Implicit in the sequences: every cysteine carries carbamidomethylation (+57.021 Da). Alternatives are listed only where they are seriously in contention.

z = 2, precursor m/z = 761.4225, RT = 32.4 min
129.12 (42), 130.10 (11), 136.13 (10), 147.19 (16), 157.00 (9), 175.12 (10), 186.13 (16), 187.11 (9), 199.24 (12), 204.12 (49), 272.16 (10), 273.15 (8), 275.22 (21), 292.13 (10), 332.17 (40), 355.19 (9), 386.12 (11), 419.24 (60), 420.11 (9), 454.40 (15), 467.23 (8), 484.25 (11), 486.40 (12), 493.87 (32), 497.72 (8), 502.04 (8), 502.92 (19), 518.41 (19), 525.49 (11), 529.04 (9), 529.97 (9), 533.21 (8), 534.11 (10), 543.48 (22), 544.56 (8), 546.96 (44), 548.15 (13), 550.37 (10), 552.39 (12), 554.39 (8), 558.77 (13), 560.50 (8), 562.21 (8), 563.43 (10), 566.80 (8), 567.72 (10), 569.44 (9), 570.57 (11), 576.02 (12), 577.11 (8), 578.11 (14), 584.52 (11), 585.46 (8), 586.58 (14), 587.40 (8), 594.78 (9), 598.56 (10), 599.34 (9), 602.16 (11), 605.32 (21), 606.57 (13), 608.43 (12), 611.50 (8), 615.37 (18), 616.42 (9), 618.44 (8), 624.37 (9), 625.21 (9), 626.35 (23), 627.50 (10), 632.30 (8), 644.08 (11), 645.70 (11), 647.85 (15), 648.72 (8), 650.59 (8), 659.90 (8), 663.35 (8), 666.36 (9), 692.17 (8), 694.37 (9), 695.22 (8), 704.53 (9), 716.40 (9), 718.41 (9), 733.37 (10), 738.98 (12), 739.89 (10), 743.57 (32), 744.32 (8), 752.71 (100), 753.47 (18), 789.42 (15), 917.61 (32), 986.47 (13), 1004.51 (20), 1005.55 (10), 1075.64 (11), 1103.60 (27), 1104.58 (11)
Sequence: RVVVATYQSVSGAGK
Assignment confidence: 0.99
Modified residues: none
Elemental formula: C66H112N20O21
Calculated monoisotopic mass: 1520.8311 Da
Precursor error: -0.4 ppm
Matched intensity: 43%
Cleavages seen: 12 of 14
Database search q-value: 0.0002
Order not shown by the fragments: R1-V3
Interpreted peaks: 129.12 [a1], 136.13 [imm. Y], 147.19 [y1], 186.13 [y2-H2O], 204.12 [y2], 275.22 [y3], 332.17 [y4], 355.19 [b3], 419.24 [y5], 420.11 [y5 iso1], 454.40 [b4], 518.41 [y6], 525.49 [b5], 584.52 [y12^2], 605.32 [y7], 608.43 [b6-H2O], 626.35 [b6], 627.50 [b6 iso1], 716.40 [y8-NH3], 733.37 [y8], 752.71 [precursor-H2O^2], 789.42 [b7], 917.61 [b8], 1004.51 [b9], 1005.55 [b9 iso1], 1103.60 [b10], 1104.58 [b10 iso1]

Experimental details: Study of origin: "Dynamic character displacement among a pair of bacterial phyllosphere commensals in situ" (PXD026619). The study covers Rhizobium sp. Leaf68 and Sphingomonas sp. Leaf257. Digestion was done with trypsin. MS2 spectra: HCD, acquired on Orbitrap Fusion. Fragment m/z values are accurate only to about 0.5.